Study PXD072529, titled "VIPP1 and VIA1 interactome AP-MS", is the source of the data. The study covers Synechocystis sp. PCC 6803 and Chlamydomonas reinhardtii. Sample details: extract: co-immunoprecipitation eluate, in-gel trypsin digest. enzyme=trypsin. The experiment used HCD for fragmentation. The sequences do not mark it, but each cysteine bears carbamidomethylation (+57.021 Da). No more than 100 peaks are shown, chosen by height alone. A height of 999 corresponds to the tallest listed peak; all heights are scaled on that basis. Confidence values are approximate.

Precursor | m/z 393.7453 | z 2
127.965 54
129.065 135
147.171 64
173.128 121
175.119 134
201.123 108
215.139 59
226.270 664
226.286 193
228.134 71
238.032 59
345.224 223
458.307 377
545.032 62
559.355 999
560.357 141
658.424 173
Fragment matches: y1 +R 175.119, y3 +AV 345.224, y4 +I 458.307, y5 +T 559.355, y6 +V 658.424, b2 +GA 129.065, b3 +V 228.134, internal VT-CO 173.128, internal VT 201.123, internal TI 215.139, y5 13C 560.357
ID: GAVTIAVR - 99%
Theoretical neutral mass: 785.4759 Da
Mass error: +0.1 ppm
Matched intensity: 70%
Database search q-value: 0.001
Protein match: Acyl-coenzyme A oxidase (CHLRE_05g232002v5, A0A2K3DRX6)
Position in protein: 346-353
Protein's organism: Chlamydomonas reinhardtii
Precursor neutral mass: 785.476 Da